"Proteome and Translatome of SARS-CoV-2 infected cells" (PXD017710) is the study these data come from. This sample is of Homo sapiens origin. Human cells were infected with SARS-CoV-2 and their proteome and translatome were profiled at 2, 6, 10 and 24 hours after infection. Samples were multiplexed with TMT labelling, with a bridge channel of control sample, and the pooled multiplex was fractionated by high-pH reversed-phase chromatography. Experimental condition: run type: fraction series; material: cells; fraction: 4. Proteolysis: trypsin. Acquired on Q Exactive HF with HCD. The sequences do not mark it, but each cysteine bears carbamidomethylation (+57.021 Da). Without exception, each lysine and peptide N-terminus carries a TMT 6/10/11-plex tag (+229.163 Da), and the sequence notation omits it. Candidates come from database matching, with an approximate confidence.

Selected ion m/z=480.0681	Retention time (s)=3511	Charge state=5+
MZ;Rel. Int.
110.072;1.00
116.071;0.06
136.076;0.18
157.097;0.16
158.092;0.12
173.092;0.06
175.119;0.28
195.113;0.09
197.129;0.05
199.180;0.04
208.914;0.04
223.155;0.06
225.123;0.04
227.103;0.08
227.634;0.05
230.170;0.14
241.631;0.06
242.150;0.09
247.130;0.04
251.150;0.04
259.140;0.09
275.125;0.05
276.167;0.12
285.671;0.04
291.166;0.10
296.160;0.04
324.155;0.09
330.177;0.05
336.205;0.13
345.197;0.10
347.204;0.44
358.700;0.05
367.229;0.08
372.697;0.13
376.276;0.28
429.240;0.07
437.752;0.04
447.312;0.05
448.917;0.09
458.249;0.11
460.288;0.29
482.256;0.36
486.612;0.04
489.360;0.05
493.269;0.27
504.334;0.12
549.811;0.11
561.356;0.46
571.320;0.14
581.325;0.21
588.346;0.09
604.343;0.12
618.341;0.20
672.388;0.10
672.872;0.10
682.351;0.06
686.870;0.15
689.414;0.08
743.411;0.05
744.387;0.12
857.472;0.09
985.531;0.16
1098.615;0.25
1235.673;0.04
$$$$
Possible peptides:
1. DHVYLQLHHLPPEQLATR	99%
Modified residues: only the fixed ones | Precursor mass error: +3.2 ppm | Intensity explained: 73% | Backbone bonds with an ion: 15 of 17 | Protein match: Succinate dehydrogenase [ubiquinone] flavoprotein subunit, mitochondrial (SDHA, P31040) | Position in protein: 362-379 | Observed mass: 2395.304 Da | Order not shown by the fragments: P11-E13
Annotated peaks: 175.119 -> y1, 276.167 -> y2, 347.204 -> y3, 460.288 -> y4, 588.346 -> y5, 345.197 -> b1, 482.256 -> b2, 241.631 -> b2^2, 581.325 -> b3, 291.166 -> b3^2, 744.387 -> b4, 372.697 -> b4^2, 857.472 -> b5, 429.240 -> b5^2, 985.531 -> b6, 493.269 -> b6^2, 1098.615 -> b7, 549.811 -> b7^2, 1235.673 -> b8, 618.341 -> b8^2, 686.870 -> b9^2, 458.249 -> b9^3, 743.411 -> b10^2, 158.092 -> y1-17, 259.140 -> y2-17, 330.177 -> y3-17, 571.320 -> y5-17, 285.671 -> y5-18^2, 173.092 -> int AT, 195.113 -> int PP, 223.155 -> int LH-28, 227.103 -> int PE, 242.150 -> int LQ, 247.130 -> int HH-28, 251.150 -> int LH, 275.125 -> int HH, 324.155 -> int PPE, 110.072 -> H immonium, 136.076 -> Y immonium, 230.170 -> tag ion